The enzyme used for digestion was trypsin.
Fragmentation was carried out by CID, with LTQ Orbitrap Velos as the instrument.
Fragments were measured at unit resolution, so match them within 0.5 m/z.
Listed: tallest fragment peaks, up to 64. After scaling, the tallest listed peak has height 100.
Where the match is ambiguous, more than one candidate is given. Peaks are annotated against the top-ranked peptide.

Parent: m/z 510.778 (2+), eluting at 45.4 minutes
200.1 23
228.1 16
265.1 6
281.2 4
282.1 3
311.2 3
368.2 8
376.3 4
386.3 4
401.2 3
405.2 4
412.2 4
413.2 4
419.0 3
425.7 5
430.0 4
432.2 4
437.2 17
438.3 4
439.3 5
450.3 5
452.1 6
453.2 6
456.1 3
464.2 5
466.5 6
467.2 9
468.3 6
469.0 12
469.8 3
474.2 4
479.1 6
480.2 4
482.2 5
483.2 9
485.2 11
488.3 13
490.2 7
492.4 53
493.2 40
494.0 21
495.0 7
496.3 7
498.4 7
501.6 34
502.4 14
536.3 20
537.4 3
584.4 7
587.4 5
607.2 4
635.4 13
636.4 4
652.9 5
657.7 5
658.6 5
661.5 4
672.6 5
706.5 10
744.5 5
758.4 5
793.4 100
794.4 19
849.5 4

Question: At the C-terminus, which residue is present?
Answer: The residue is arginine (R).

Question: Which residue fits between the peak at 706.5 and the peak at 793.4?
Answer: Difference 86.9, in line with serine (S) (residue mass 87.0).

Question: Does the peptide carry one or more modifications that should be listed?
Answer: No modifications to list.

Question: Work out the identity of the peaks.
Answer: 437.2 -> y3 | 536.3 -> y4 | 635.4 -> y5 | 706.5 -> y6 | 793.4 -> y7 | 228.1 -> b2 | 386.3 -> b4 | 485.2 -> b5 | 584.4 -> b6 | 368.2 -> b4-H2O | 467.2 -> b5-H2O | 200.1 -> a2 | 501.6 -> prec-H2O^2+ | 438.3 -> y3 13C | 537.4 -> y4 13C | 636.4 -> y5 13C | 794.4 -> y7 13C

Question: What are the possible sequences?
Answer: NISAVVFDR, 0.99

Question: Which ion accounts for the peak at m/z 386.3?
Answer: It is b4 at m/z 386.3: the first 4 residues (NISA), charge 1+.